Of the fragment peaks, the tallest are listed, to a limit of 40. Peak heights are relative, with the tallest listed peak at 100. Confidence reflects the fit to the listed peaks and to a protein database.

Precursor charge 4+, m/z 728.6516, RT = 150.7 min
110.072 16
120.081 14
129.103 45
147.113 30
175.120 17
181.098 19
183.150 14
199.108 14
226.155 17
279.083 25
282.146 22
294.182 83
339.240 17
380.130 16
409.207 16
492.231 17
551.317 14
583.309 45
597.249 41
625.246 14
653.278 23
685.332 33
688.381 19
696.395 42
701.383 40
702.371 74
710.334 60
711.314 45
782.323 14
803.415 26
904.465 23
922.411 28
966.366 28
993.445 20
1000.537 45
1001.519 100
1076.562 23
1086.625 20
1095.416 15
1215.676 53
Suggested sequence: KPLPDHVSIVEPKDEILPTTPISEQ[Deamidated]K
Estimated probability: 0.90
Modified residues: deamidation on Q25 | Protein: Small ribosomal subunit protein uS3 (RPS3, P23396) | Residues: 202-227 | Organism: Homo sapiens
Interpreted peaks:
y9+	1001.519
y6+	702.371
b11+	1215.676
y1-H2O+	129.103
internal PKDEI	583.309
internal PKDEIL	696.395
y1+	147.113
y7+	803.415
y8+	904.465
b10+	1086.625
b6+	688.381
b3+	339.240
b2+	226.155
y4+	492.231
immonium H	110.072
b5+	551.317

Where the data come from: Derived from Homo sapiens. Protease: trypsin. How were the ions fragmented? By HCD.